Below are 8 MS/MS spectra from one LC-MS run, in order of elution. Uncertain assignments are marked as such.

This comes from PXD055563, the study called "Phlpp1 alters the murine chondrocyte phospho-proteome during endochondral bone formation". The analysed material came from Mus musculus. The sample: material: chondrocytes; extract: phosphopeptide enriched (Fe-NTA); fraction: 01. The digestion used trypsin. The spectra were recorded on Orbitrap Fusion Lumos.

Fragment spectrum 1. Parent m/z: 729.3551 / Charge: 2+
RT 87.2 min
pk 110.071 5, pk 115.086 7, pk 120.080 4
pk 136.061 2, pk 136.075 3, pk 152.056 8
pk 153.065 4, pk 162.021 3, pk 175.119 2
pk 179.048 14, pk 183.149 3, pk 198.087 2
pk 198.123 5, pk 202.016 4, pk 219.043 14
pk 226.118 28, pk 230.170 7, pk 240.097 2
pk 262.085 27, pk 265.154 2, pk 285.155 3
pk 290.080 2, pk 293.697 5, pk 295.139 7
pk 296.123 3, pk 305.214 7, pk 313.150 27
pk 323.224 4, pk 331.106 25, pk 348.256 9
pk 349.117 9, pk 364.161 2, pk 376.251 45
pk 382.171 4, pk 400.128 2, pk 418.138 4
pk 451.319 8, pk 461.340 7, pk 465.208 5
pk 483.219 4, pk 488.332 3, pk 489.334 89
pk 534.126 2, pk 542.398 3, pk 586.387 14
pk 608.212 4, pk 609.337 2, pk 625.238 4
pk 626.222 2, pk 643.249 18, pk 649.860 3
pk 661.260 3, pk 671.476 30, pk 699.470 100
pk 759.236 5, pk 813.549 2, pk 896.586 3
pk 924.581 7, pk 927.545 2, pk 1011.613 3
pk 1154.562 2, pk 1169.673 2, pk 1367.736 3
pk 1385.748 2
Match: (tmtpro)-ALPLPQSST(ph)C(cam) (0.80); (tmtpro)-ALPLPQSS(ph)TC(cam) (0.20)
The fragments leave the site open.
From protein: Insulin-like growth factor 1 receptor (Igf1r, Q60751)
Peak annotations (best match):
pk 110.071 5 [unknown], pk 115.086 7 [unknown], pk 120.080 4 [unknown]
pk 136.061 2 [unknown], pk 136.075 3 [unknown], pk 152.056 8 [unknown]
pk 153.065 4 [unknown], pk 162.021 3 [unknown], pk 175.119 2 [unknown]
pk 179.048 14 [y1], pk 183.149 3 [unknown], pk 198.087 2 [unknown]
pk 198.123 5 [int. PQ-CO], pk 202.016 4 [unknown], pk 219.043 14 [unknown]
pk 226.118 28 [int. PQ], pk 230.170 7 [unknown], pk 240.097 2 [unknown]
pk 262.085 27 [y2-H3PO4], pk 265.154 2 [unknown], pk 285.155 3 [unknown]
pk 290.080 2 [unknown], pk 293.697 5 [unknown], pk 295.139 7 [int. PQS-H2O]
pk 296.123 3 [unknown], pk 305.214 7 [cleaved tag], pk 313.150 27 [int. PQS]
pk 323.224 4 [unknown], pk 331.106 25 [unknown], pk 348.256 9 [a1]
pk 349.117 9 [y3-H3PO4], pk 364.161 2 [unknown], pk 376.251 45 [b1]
pk 382.171 4 [unknown], pk 400.128 2 [unknown], pk 418.138 4 [unknown]
pk 451.319 8 [unknown], pk 461.340 7 [a2], pk 465.208 5 [unknown]
pk 483.219 4 [unknown], pk 488.332 3 [unknown], pk 489.334 89 [b2]
pk 534.126 2 [y4], pk 542.398 3 [unknown], pk 586.387 14 [b3]
pk 608.212 4 [unknown], pk 609.337 2 [unknown], pk 625.238 4 [unknown]
pk 626.222 2 [unknown], pk 643.249 18 [unknown], pk 649.860 3 [unknown]
pk 661.260 3 [y6-H3PO4], pk 671.476 30 [a4], pk 699.470 100 [b4]
pk 759.236 5 [y6], pk 813.549 2 [unknown], pk 896.586 3 [a6]
pk 924.581 7 [b6], pk 927.545 2 [unknown], pk 1011.613 3 [b7]
pk 1154.562 2 [unknown], pk 1169.673 2 [unknown], pk 1367.736 3 [unknown]
pk 1385.748 2 [unknown]

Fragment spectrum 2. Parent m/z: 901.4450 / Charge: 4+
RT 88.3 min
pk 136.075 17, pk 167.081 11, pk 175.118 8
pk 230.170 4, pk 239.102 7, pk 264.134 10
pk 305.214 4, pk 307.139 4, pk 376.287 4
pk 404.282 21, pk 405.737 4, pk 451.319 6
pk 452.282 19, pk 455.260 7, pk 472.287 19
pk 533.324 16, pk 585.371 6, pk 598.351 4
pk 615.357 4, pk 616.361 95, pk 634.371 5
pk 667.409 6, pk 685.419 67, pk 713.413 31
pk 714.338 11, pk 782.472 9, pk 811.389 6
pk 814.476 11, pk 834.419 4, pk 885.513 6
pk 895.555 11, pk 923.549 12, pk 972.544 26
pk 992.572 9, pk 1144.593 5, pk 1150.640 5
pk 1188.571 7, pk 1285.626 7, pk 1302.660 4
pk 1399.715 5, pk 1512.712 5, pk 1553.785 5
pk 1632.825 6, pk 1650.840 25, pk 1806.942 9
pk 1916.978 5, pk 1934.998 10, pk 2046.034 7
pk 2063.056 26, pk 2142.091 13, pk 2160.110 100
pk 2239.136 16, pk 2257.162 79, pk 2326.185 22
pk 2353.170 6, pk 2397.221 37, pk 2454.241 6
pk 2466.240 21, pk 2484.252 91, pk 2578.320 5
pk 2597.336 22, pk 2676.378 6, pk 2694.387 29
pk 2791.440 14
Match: (tmtpro)-VET(ph)PPLSAS(ph)PPQQRPPGPGTGDSAQTLPSLR (0.95)
Modified residues: a TMTpro tag on the N-terminus, phosphorylation on T3 and phosphorylation on S9
Chemical formula: C143[13C]7H247N41[15N]2O55P2
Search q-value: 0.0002
From protein: TSC22 domain family protein 4 (Tsc22d4, Q9EQN3)
Peak annotations:
pk 136.075 17 [unknown], pk 167.081 11 [unknown], pk 175.118 8 [y1]
pk 230.170 4 [unknown], pk 239.102 7 [unknown], pk 264.134 10 [unknown]
pk 305.214 4 [cleaved tag], pk 307.139 4 [unknown], pk 376.287 4 [a1]
pk 404.282 21 [b1], pk 405.737 4 [unknown], pk 451.319 6 [unknown]
pk 452.282 19 [unknown], pk 455.260 7 [y4-NH3], pk 472.287 19 [y4]
pk 533.324 16 [b2], pk 585.371 6 [y5], pk 598.351 4 [unknown]
pk 615.357 4 [unknown], pk 616.361 95 [b3-H3PO4], pk 634.371 5 [unknown]
pk 667.409 6 [unknown], pk 685.419 67 [unknown], pk 713.413 31 [b4-H3PO4]
pk 714.338 11 [b3], pk 782.472 9 [unknown], pk 811.389 6 [b4]
pk 814.476 11 [y7], pk 834.419 4 [unknown], pk 885.513 6 [y8]
pk 895.555 11 [unknown], pk 923.549 12 [b6-H3PO4], pk 972.544 26 [y9]
pk 992.572 9 [unknown], pk 1144.593 5 [y11], pk 1150.640 5 [unknown]
pk 1188.571 7 [unknown], pk 1285.626 7 [y13-NH3], pk 1302.660 4 [y13]
pk 1399.715 5 [y14], pk 1512.712 5 [unknown], pk 1553.785 5 [y16]
pk 1632.825 6 [y17-H2O], pk 1650.840 25 [y17], pk 1806.942 9 [y18]
pk 1916.978 5 [y19-H2O], pk 1934.998 10 [y19], pk 2046.034 7 [y20-NH3]
pk 2063.056 26 [y20], pk 2142.091 13 [y21-H2O], pk 2160.110 100 [y21]
pk 2239.136 16 [y22-H2O], pk 2257.162 79 [y22], pk 2326.185 22 [y23-H3PO4]
pk 2353.170 6 [unknown], pk 2397.221 37 [y24-H3PO4], pk 2454.241 6 [unknown]
pk 2466.240 21 [unknown], pk 2484.252 91 [y25-H3PO4], pk 2578.320 5 [unknown]
pk 2597.336 22 [y26-H3PO4], pk 2676.378 6 [unknown], pk 2694.387 29 [y27-H3PO4]
pk 2791.440 14 [y28-H3PO4]

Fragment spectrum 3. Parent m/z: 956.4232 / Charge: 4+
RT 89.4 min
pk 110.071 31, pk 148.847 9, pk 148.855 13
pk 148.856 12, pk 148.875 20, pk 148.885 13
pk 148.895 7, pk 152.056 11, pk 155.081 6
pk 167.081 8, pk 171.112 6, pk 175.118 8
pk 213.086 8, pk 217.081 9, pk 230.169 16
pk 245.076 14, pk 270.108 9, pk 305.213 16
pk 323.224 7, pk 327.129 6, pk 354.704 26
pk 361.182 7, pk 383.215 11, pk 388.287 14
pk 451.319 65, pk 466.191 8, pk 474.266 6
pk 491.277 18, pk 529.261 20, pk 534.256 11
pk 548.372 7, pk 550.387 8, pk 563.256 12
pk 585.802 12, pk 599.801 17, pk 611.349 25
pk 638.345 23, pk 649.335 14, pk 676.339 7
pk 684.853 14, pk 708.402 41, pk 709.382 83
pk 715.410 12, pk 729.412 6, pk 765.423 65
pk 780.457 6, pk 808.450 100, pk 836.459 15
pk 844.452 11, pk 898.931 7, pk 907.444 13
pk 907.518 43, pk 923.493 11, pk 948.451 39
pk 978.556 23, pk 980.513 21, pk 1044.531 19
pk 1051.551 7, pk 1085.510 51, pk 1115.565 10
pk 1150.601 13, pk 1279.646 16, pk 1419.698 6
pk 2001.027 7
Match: (tmtpro)-ADFAVVAGDEAS(ph)PTTGGS(ph)SGENEGTAGSAGPC(cam)K(tmtpro) (0.25); (tmtpro)-ADFAVVAGDEAS(ph)PTTGGSS(ph)GENEGTAGSAGPC(cam)K(tmtpro) (0.25); (tmtpro)-ADFAVVAGDEAS(ph)PT(ph)TGGSSGENEGTAGSAGPC(cam)K(tmtpro) (0.15); (tmtpro)-ADFAVVAGDEAS(ph)PTT(ph)GGSSGENEGTAGSAGPC(cam)K(tmtpro) (0.10); anything else (0.25)
The fragments leave the site open.
Peak annotations (best match):
pk 110.071 31 [unknown], pk 148.847 9 [unknown], pk 148.855 13 [unknown]
pk 148.856 12 [unknown], pk 148.875 20 [unknown], pk 148.885 13 [unknown]
pk 148.895 7 [unknown], pk 152.056 11 [unknown], pk 155.081 6 [int. GP]
pk 167.081 8 [unknown], pk 171.112 6 [int. AV], pk 175.118 8 [unknown]
pk 213.086 8 [unknown], pk 217.081 9 [int. DE-CO], pk 230.169 16 [unknown]
pk 245.076 14 [int. DE], pk 270.108 9 [unknown], pk 305.213 16 [cleaved tag]
pk 323.224 7 [unknown], pk 327.129 6 [unknown], pk 354.704 26 [y3^2+]
pk 361.182 7 [unknown], pk 383.215 11 [y4^2+], pk 388.287 14 [unknown]
pk 451.319 65 [y1], pk 466.191 8 [unknown], pk 474.266 6 [unknown]
pk 491.277 18 [b2], pk 529.261 20 [unknown], pk 534.256 11 [unknown]
pk 548.372 7 [unknown], pk 550.387 8 [unknown], pk 563.256 12 [unknown]
pk 585.802 12 [unknown], pk 599.801 17 [unknown], pk 611.349 25 [y2]
pk 638.345 23 [b3], pk 649.335 14 [unknown], pk 676.339 7 [unknown]
pk 684.853 14 [unknown], pk 708.402 41 [y3], pk 709.382 83 [b4]
pk 715.410 12 [unknown], pk 729.412 6 [unknown], pk 765.423 65 [y4]
pk 780.457 6 [a5], pk 808.450 100 [b5], pk 836.459 15 [y5]
pk 844.452 11 [unknown], pk 898.931 7 [unknown], pk 907.444 13 [unknown]
pk 907.518 43 [b6], pk 923.493 11 [y6], pk 948.451 39 [unknown]
pk 978.556 23 [b7], pk 980.513 21 [y7], pk 1044.531 19 [unknown]
pk 1051.551 7 [y8], pk 1085.510 51 [unknown], pk 1115.565 10 [unknown]
pk 1150.601 13 [b9], pk 1279.646 16 [b10], pk 1419.698 6 [b12-H3PO4]
pk 2001.027 7 [unknown]

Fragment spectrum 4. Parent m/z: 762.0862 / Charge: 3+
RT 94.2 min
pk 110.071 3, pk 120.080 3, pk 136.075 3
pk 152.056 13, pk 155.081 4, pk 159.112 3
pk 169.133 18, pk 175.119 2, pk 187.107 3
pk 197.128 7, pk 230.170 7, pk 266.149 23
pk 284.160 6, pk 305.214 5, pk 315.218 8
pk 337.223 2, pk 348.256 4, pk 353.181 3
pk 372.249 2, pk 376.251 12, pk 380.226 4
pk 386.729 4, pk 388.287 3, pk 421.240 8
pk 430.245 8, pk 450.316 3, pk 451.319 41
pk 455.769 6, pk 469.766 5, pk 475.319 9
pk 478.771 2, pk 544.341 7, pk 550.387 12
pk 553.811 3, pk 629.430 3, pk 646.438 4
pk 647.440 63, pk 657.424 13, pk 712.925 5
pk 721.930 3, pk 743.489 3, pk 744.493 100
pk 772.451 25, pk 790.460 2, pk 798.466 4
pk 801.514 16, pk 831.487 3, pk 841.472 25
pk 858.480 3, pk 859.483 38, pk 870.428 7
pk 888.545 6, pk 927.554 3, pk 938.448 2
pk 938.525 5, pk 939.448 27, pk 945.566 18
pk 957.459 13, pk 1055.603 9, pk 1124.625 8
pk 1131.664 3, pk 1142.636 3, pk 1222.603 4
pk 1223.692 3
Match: (tmtpro)-AVS(ph)LDSPVSVGSGPPVK(tmtpro) (0.99)
Modified residues: a TMTpro tag on the N-terminus, phosphorylation on S3 and a TMTpro tag on K17
Chemical formula: C86[13C]14H169N20[15N]4O33P
From protein: Nuclear receptor coactivator 3 (Ncoa3, O09000)
Peak annotations:
pk 110.071 3 [unknown], pk 120.080 3 [unknown], pk 136.075 3 [unknown]
pk 152.056 13 [unknown], pk 155.081 4 [int. GP], pk 159.112 3 [int. VS-CO]
pk 169.133 18 [int. PV-CO], pk 175.119 2 [unknown], pk 187.107 3 [int. VS]
pk 197.128 7 [int. PV], pk 230.170 7 [unknown], pk 266.149 23 [int. SPV-H2O]
pk 284.160 6 [int. SPV], pk 305.214 5 [cleaved tag], pk 315.218 8 [unknown]
pk 337.223 2 [unknown], pk 348.256 4 [a1], pk 353.181 3 [unknown]
pk 372.249 2 [unknown], pk 376.251 12 [b1], pk 380.226 4 [unknown]
pk 386.729 4 [unknown], pk 388.287 3 [unknown], pk 421.240 8 [unknown]
pk 430.245 8 [unknown], pk 450.316 3 [unknown], pk 451.319 41 [y1]
pk 455.769 6 [unknown], pk 469.766 5 [unknown], pk 475.319 9 [b2]
pk 478.771 2 [unknown], pk 544.341 7 [b3-H3PO4], pk 550.387 12 [y2]
pk 553.811 3 [unknown], pk 629.430 3 [y3-H2O], pk 646.438 4 [unknown]
pk 647.440 63 [y3], pk 657.424 13 [b4-H3PO4], pk 712.925 5 [unknown]
pk 721.930 3 [unknown], pk 743.489 3 [unknown], pk 744.493 100 [y4]
pk 772.451 25 [b5-H3PO4], pk 790.460 2 [unknown], pk 798.466 4 [unknown]
pk 801.514 16 [y5], pk 831.487 3 [unknown], pk 841.472 25 [unknown]
pk 858.480 3 [unknown], pk 859.483 38 [b6-H3PO4], pk 870.428 7 [b5]
pk 888.545 6 [y6], pk 927.554 3 [y7-H2O], pk 938.448 2 [unknown]
pk 938.525 5 [unknown], pk 939.448 27 [b6-H2O], pk 945.566 18 [y7]
pk 957.459 13 [b6], pk 1055.603 9 [b8-H3PO4], pk 1124.625 8 [unknown]
pk 1131.664 3 [y9], pk 1142.636 3 [b9-H3PO4], pk 1222.603 4 [b9-H2O]
pk 1223.692 3 [unknown]

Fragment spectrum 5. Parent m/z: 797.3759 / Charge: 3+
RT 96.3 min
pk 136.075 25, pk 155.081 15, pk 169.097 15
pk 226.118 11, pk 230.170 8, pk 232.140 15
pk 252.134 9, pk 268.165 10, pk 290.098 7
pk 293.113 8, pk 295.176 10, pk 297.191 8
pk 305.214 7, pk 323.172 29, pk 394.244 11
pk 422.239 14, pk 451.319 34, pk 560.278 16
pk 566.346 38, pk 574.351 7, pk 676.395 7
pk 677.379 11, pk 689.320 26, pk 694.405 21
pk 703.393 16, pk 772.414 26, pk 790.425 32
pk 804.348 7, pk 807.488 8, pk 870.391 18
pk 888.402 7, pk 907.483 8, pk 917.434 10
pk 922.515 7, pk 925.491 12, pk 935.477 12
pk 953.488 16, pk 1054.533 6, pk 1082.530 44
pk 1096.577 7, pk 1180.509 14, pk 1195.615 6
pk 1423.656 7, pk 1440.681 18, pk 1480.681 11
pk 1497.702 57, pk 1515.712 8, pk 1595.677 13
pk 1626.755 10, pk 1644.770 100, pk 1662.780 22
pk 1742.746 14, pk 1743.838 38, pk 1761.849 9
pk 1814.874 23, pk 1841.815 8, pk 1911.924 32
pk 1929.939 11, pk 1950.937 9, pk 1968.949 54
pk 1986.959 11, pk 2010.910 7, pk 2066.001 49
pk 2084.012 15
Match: (ac)-ALPGPAVFGPGSRGS(ph)LDEAGAEGR (0.65); (ac)-ALPGPAVFGPGS(ph)RGSLDEAGAEGR (0.30)
The fragments leave the site open.
From protein: Protein DENND6A (Dennd6a, Q8BH65)
Peak annotations (best match):
pk 136.075 25 [unknown], pk 155.081 15 [int. PG], pk 169.097 15 [int. PA]
pk 226.118 11 [int. GPA], pk 230.170 8 [unknown], pk 232.140 15 [y2]
pk 252.134 9 [int. PGP], pk 268.165 10 [int. LPG], pk 290.098 7 [unknown]
pk 293.113 8 [unknown], pk 295.176 10 [unknown], pk 297.191 8 [unknown]
pk 305.214 7 [unknown], pk 323.172 29 [int. PGPA], pk 394.244 11 [unknown]
pk 422.239 14 [int. PGPAV], pk 451.319 34 [unknown], pk 560.278 16 [y6]
pk 566.346 38 [unknown], pk 574.351 7 [unknown], pk 676.395 7 [unknown]
pk 677.379 11 [unknown], pk 689.320 26 [y7], pk 694.405 21 [unknown]
pk 703.393 16 [unknown], pk 772.414 26 [unknown], pk 790.425 32 [unknown]
pk 804.348 7 [y8], pk 807.488 8 [unknown], pk 870.391 18 [unknown]
pk 888.402 7 [unknown], pk 907.483 8 [unknown], pk 917.434 10 [y9]
pk 922.515 7 [unknown], pk 925.491 12 [unknown], pk 935.477 12 [unknown]
pk 953.488 16 [unknown], pk 1054.533 6 [unknown], pk 1082.530 44 [unknown]
pk 1096.577 7 [unknown], pk 1180.509 14 [unknown], pk 1195.615 6 [unknown]
pk 1423.656 7 [unknown], pk 1440.681 18 [y15-H3PO4], pk 1480.681 11 [unknown]
pk 1497.702 57 [y16-H3PO4], pk 1515.712 8 [unknown], pk 1595.677 13 [y16]
pk 1626.755 10 [unknown], pk 1644.770 100 [y17-H3PO4], pk 1662.780 22 [unknown]
pk 1742.746 14 [y17], pk 1743.838 38 [y18-H3PO4], pk 1761.849 9 [unknown]
pk 1814.874 23 [y19-H3PO4], pk 1841.815 8 [y18], pk 1911.924 32 [y20-H3PO4]
pk 1929.939 11 [unknown], pk 1950.937 9 [unknown], pk 1968.949 54 [y21-H3PO4]
pk 1986.959 11 [unknown], pk 2010.910 7 [unknown], pk 2066.001 49 [y22-H3PO4]
pk 2084.012 15 [unknown]

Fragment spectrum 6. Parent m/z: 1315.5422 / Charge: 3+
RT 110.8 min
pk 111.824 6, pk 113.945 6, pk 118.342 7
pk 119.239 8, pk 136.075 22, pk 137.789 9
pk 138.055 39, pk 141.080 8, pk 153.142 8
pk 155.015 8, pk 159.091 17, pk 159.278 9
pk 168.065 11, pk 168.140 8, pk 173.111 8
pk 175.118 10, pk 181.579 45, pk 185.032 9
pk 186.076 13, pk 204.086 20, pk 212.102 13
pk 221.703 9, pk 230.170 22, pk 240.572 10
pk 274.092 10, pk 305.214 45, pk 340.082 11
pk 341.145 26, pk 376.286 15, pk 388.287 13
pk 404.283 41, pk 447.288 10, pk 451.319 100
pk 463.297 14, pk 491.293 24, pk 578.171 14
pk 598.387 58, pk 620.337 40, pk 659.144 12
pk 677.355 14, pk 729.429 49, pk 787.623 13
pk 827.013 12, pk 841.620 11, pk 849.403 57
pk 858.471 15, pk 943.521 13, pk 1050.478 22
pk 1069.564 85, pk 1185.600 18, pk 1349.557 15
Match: (tmtpro)-WEGGDSNS(ph)DDYDLESDM(ox)SNGWDPNEMFK(tmtpro) (0.75); anything else (0.25)
Peak annotations:
pk 111.824 6 [unknown], pk 113.945 6 [unknown], pk 118.342 7 [unknown]
pk 119.239 8 [unknown], pk 136.075 22 [Y immonium], pk 137.789 9 [unknown]
pk 138.055 39 [unknown], pk 141.080 8 [unknown], pk 153.142 8 [unknown]
pk 155.015 8 [unknown], pk 159.091 17 [W immonium], pk 159.278 9 [unknown]
pk 168.065 11 [unknown], pk 168.140 8 [unknown], pk 173.111 8 [unknown]
pk 175.118 10 [unknown], pk 181.579 45 [unknown], pk 185.032 9 [unknown]
pk 186.076 13 [unknown], pk 204.086 20 [unknown], pk 212.102 13 [int. PN]
pk 221.703 9 [unknown], pk 230.170 22 [unknown], pk 240.572 10 [unknown]
pk 274.092 10 [unknown], pk 305.214 45 [cleaved tag], pk 340.082 11 [unknown]
pk 341.145 26 [int. PNE], pk 376.286 15 [unknown], pk 388.287 13 [unknown]
pk 404.283 41 [unknown], pk 447.288 10 [unknown], pk 451.319 100 [y1]
pk 463.297 14 [a1], pk 491.293 24 [b1], pk 578.171 14 [unknown]
pk 598.387 58 [y2], pk 620.337 40 [b2], pk 659.144 12 [unknown]
pk 677.355 14 [b3], pk 729.429 49 [y3], pk 787.623 13 [unknown]
pk 827.013 12 [unknown], pk 841.620 11 [unknown], pk 849.403 57 [b5]
pk 858.471 15 [y4], pk 943.521 13 [unknown], pk 1050.478 22 [b7]
pk 1069.564 85 [y6], pk 1185.600 18 [unknown], pk 1349.557 15 [b10-H3PO4]

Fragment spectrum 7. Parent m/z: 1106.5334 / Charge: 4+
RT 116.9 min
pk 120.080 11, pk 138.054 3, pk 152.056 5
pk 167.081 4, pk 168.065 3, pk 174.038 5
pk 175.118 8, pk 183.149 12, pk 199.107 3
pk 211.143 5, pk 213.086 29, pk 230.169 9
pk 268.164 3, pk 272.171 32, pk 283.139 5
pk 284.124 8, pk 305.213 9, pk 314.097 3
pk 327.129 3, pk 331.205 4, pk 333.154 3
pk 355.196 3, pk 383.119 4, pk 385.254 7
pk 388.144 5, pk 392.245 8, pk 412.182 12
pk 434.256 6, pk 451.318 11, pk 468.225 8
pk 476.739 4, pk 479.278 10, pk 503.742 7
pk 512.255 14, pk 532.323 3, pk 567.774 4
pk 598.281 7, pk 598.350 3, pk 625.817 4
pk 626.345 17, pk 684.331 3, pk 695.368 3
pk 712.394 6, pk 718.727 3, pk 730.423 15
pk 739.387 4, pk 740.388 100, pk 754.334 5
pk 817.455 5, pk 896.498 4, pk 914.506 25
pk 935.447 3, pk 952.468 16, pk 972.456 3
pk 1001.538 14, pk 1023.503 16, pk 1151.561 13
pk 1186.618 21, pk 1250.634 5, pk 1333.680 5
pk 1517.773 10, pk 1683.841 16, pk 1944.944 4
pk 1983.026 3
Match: (tmtpro)-SSFNPDAQVFVPIGSQDSSLSSSPS(ph)PSFGQSPSPTFIPR (0.80); (tmtpro)-SSFNPDAQVFVPIGSQDSSLSSS(ph)PSPSFGQSPSPTFIPR (0.10)
The fragments leave the site open.
From protein: Protein Tob2 (Tob2, Q9JM55)
Peak annotations (best match):
pk 120.080 11 [F immonium], pk 138.054 3 [unknown], pk 152.056 5 [unknown]
pk 167.081 4 [unknown], pk 168.065 3 [unknown], pk 174.038 5 [unknown]
pk 175.118 8 [y1], pk 183.149 12 [int. PI-CO], pk 199.107 3 [int. PT]
pk 211.143 5 [int. PI], pk 213.086 29 [int. PD], pk 230.169 9 [unknown]
pk 268.164 3 [int. PIG], pk 272.171 32 [y2], pk 283.139 5 [unknown]
pk 284.124 8 [int. PDA], pk 305.213 9 [cleaved tag], pk 314.097 3 [unknown]
pk 327.129 3 [int. NPD], pk 331.205 4 [unknown], pk 333.154 3 [int. FGQ]
pk 355.196 3 [int. PIGS], pk 383.119 4 [unknown], pk 385.254 7 [y3]
pk 388.144 5 [int. GSQD], pk 392.245 8 [b1], pk 412.182 12 [int. PDAQ]
pk 434.256 6 [unknown], pk 451.318 11 [unknown], pk 468.225 8 [unknown]
pk 476.739 4 [unknown], pk 479.278 10 [b2], pk 503.742 7 [unknown]
pk 512.255 14 [unknown], pk 532.323 3 [y4], pk 567.774 4 [unknown]
pk 598.281 7 [int. PIGSQD], pk 598.350 3 [a3], pk 625.817 4 [unknown]
pk 626.345 17 [b3], pk 684.331 3 [unknown], pk 695.368 3 [unknown]
pk 712.394 6 [a4], pk 718.727 3 [unknown], pk 730.423 15 [y6]
pk 739.387 4 [unknown], pk 740.388 100 [b4], pk 754.334 5 [unknown]
pk 817.455 5 [y7], pk 896.498 4 [y8-H2O], pk 914.506 25 [y8]
pk 935.447 3 [b6-NH3], pk 952.468 16 [b6], pk 972.456 3 [unknown]
pk 1001.538 14 [y9], pk 1023.503 16 [b7], pk 1151.561 13 [b8]
pk 1186.618 21 [y11], pk 1250.634 5 [b9], pk 1333.680 5 [y12]
pk 1517.773 10 [y14], pk 1683.841 16 [y16-H3PO4], pk 1944.944 4 [y19-H3PO4]
pk 1983.026 3 [unknown]

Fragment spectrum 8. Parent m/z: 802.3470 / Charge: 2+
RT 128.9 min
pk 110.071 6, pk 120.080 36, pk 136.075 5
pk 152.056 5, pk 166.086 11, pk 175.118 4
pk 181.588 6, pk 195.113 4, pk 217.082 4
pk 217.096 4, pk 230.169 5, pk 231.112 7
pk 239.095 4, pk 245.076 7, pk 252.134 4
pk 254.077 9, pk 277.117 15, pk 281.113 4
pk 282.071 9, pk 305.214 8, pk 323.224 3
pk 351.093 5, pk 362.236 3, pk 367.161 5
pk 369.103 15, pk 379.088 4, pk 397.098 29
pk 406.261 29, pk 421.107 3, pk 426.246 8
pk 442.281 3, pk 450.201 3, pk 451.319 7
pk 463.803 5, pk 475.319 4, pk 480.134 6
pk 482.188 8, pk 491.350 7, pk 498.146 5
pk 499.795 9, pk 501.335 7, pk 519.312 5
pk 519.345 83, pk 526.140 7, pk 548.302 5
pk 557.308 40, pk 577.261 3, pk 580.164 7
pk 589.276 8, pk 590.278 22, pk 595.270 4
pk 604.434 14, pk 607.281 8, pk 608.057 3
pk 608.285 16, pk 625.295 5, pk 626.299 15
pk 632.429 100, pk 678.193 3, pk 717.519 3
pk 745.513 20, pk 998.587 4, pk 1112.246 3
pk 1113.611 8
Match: (tmtpro)-TLLLS(ph)S(ph)DDEF (0.98)
Modified residues: a TMTpro tag on the N-terminus, phosphorylation on S5 and phosphorylation on S6
Chemical formula: C58[13C]7H105N11[15N]2O29P2
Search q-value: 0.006
From protein: Transmembrane protein 184B (Tmem184b, Q8BG09)
Peak annotations:
pk 110.071 6 [unknown], pk 120.080 36 [F immonium], pk 136.075 5 [unknown]
pk 152.056 5 [unknown], pk 166.086 11 [y1], pk 175.118 4 [unknown]
pk 181.588 6 [unknown], pk 195.113 4 [unknown], pk 217.082 4 [int. DE-CO]
pk 217.096 4 [unknown], pk 230.169 5 [unknown], pk 231.112 7 [unknown]
pk 239.095 4 [unknown], pk 245.076 7 [int. DE], pk 252.134 4 [unknown]
pk 254.077 9 [unknown], pk 277.117 15 [y2-H2O], pk 281.113 4 [unknown]
pk 282.071 9 [unknown], pk 305.214 8 [cleaved tag], pk 323.224 3 [unknown]
pk 351.093 5 [unknown], pk 362.236 3 [unknown], pk 367.161 5 [unknown]
pk 369.103 15 [unknown], pk 379.088 4 [unknown], pk 397.098 29 [unknown]
pk 406.261 29 [b1], pk 421.107 3 [unknown], pk 426.246 8 [unknown]
pk 442.281 3 [unknown], pk 450.201 3 [unknown], pk 451.319 7 [unknown]
pk 463.803 5 [unknown], pk 475.319 4 [unknown], pk 480.134 6 [unknown]
pk 482.188 8 [unknown], pk 491.350 7 [a2], pk 498.146 5 [unknown]
pk 499.795 9 [unknown], pk 501.335 7 [b2-H2O], pk 519.312 5 [unknown]
pk 519.345 83 [b2], pk 526.140 7 [unknown], pk 548.302 5 [unknown]
pk 557.308 40 [unknown], pk 577.261 3 [unknown], pk 580.164 7 [unknown]
pk 589.276 8 [unknown], pk 590.278 22 [unknown], pk 595.270 4 [unknown]
pk 604.434 14 [a3], pk 607.281 8 [unknown], pk 608.057 3 [unknown]
pk 608.285 16 [unknown], pk 625.295 5 [unknown], pk 626.299 15 [unknown]
pk 632.429 100 [b3], pk 678.193 3 [unknown], pk 717.519 3 [a4]
pk 745.513 20 [b4], pk 998.587 4 [unknown], pk 1112.246 3 [unknown]
pk 1113.611 8 [unknown]